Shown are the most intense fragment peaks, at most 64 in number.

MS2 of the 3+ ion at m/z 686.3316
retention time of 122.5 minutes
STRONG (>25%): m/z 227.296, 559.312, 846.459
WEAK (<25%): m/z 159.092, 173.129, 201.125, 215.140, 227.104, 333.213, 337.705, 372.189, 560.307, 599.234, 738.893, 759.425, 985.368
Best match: ELDVYDTC[Methylthio]LLSSLPEVSK
Chance of being right: 0.90
Modified residues: methylthio (MMTS) blocking on C8
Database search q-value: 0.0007
Observed mass: 2055.973 Da
Peak assignments: 333.213 -> y3 | 559.312 -> y5 | 759.425 -> y7 | 846.459 -> y8 | 985.368 -> b8 | 215.140 -> a2 | 173.129 -> internal LS-CO | 201.125 -> internal LS | 227.104 -> internal PE

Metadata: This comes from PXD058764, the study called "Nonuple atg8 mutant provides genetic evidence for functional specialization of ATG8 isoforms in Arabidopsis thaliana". Material from Arabidopsis thaliana was analysed. The study tests whether the nine ATG8 isoforms of Arabidopsis thaliana have specialised functions, using a nonuple atg8 mutant complemented with single isoforms. Proximity labelling proteomics (TurboID fused to ATG8A or ATG8H, with TurboID alone as control) in seedlings under nitrogen starvation or control medium identifies isoform-specific interactors. Experimental condition: strain: Col-0; material: seedlings, 7-day-old; extract: streptavidin pull-down of biotinylated proteins, on-bead trypsin digest. The proteins were cleaved with trypsin. For these measurements the instrument was Orbitrap Exploris 480 and fragmentation was done by HCD.